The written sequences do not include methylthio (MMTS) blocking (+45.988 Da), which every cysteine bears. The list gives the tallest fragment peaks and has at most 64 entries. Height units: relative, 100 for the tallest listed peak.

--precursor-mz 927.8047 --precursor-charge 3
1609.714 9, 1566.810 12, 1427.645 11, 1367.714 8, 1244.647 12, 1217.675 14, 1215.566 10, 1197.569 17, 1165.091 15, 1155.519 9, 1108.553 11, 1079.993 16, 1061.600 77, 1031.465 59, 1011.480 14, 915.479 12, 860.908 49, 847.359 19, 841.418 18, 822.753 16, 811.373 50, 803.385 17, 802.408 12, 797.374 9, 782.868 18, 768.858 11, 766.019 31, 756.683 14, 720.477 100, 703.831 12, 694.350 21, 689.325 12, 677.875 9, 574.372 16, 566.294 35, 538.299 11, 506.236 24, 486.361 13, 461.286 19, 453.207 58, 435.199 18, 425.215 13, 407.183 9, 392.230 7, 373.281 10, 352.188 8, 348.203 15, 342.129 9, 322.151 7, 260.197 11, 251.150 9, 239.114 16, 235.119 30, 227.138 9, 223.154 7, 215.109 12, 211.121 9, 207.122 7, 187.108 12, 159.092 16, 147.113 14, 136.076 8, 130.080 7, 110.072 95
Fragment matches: {"y1": 147.113, "y2": 260.197, "y3": 373.281, "y4": 486.361, "y6": 720.477, "y9": 1061.600, "y11": 1217.675, "y12^2+": 677.875, "y14": 1566.810, "y19^2+": 1108.553, "y20^2+": 1165.091, "y21^3+": 822.753, "b4": 453.207, "b5": 566.294, "b6": 694.350, "b7": 841.418, "b10": 1215.566, "b12": 1427.645, "b13^2+": 782.868, "b14^2+": 811.373, "b15^2+": 860.908, "b18^2+": 1031.465, "b19^2+": 1079.993, "b4-H2O": 435.199, "b9-H2O": 1011.480, "b10-H2O": 1197.569, "a2": 187.108, "a4": 425.215, "a5": 538.299, "int PH-CO": 207.122, "int HI-CO": 223.154, "int PH": 235.119, "int TH": 239.114, "int HI": 251.150, "int PED": 342.129, "int PHL": 348.203, "int PHLL": 461.286, "int PDHGV": 506.236, "int PHLLL": 574.372, "int PEDPHL": 689.325, "imm H": 110.072, "imm W": 159.092}
Leading candidate: DVTHIQFTSWPDHGVPEDPHLLLK (prob. 0.99)
Chemical formula: C128H189N33O37 | Error: +0.0 ppm | Bonds covered: 16 of 23 | Precursor neutral mass: 2780.392 Da

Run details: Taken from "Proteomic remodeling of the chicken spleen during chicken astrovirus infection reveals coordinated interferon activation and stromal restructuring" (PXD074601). Organism(s): Gallus gallus. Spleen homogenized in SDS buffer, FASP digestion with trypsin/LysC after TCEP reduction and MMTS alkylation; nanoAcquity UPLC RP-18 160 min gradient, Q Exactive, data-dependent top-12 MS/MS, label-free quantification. Enzyme used for proteolysis: trypsin. Run on Q Exactive.